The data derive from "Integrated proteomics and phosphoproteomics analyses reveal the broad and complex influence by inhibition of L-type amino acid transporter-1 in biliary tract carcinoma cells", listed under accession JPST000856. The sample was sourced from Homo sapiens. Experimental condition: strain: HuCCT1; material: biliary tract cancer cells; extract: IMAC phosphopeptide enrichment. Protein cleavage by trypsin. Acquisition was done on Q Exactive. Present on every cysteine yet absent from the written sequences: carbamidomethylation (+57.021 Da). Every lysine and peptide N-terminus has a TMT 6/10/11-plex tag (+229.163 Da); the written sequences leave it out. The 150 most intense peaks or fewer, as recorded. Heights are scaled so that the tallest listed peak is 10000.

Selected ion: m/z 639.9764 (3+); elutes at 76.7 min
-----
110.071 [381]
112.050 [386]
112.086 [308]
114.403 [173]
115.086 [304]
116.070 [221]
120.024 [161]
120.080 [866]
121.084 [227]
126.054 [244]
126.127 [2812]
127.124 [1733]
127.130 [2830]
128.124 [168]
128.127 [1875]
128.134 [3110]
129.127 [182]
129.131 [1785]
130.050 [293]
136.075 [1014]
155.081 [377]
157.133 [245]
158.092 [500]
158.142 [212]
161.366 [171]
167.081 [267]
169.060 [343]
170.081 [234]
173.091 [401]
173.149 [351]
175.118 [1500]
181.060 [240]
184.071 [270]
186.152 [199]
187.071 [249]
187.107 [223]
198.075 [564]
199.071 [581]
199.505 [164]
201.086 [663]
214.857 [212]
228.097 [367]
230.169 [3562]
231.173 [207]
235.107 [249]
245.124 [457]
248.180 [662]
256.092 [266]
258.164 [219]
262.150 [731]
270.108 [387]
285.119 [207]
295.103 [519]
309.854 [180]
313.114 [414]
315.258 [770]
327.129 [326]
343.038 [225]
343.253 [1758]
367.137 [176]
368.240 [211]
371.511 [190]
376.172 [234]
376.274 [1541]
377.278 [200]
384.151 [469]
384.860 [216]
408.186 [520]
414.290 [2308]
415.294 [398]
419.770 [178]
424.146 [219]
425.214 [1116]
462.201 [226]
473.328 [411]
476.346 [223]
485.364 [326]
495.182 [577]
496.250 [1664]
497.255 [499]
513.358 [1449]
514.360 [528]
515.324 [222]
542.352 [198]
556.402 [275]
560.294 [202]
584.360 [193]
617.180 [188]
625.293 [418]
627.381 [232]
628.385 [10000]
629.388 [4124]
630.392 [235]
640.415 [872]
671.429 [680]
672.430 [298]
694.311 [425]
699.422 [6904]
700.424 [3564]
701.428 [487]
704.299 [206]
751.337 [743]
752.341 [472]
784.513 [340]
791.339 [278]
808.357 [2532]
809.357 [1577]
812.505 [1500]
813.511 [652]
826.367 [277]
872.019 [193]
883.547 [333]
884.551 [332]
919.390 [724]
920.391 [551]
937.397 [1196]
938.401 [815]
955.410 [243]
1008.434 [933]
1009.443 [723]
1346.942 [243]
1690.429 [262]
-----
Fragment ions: 112.086 R-NH3 immonium, 126.127 reporter ion, 127.124 reporter ion, 127.130 reporter ion, 128.124 reporter ion, 128.127 reporter ion, 128.134 reporter ion, 129.127 reporter ion, 129.131 reporter ion, 136.075 Y immonium, 158.092 y1-NH3, 173.091 AE-CO internal, 175.118 y1, 187.071 DA internal, 201.086 AE internal, 230.169 whole tag, 231.173 whole tag+i, 235.107 AY internal, 245.124 y2-NH3, 262.150 y2, 315.258 a1, 343.253 b1, 376.172 y7-H3PO4(2+), 408.186 y3-NH3, 414.290 b2, 415.294 b2+i, 425.214 y3, 485.364 a3, 496.250 y4, 497.255 y4+i, 513.358 b3, 514.360 b3+i, 625.293 y5, 628.385 b4, 629.388 b4+i, 630.392 b4+2i, 671.429 a5, 672.430 a5+i, 694.311 y6-H3PO4, 699.422 b5, 700.424 b5+i, 701.428 b5+2i, 751.337 y7-H3PO4, 752.341 y7-H3PO4+i, 784.513 a6, 808.357 y8-H3PO4, 809.357 y8-H3PO4+i, 812.505 b6, 813.511 b6+i, 883.547 b7, 884.551 b7+i, 937.397 y9-H3PO4, 938.401 y9-H3PO4+i, 1008.434 y10-H3PO4, 1009.443 y10-H3PO4+i
Plausible peptides:
1) LAVDALAEGGS(ph)EAYSR, almost certain
Mods: phosphorylation on S11
Molecular formula: C76[13C]4H130N20[15N]O31P
Error: -0.5 ppm
Matched intensity: 77%
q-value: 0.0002
Protein: Protein FAM83H (FAM83H, Q6ZRV2)
Protein positions: 30-45
Organism: Homo sapiens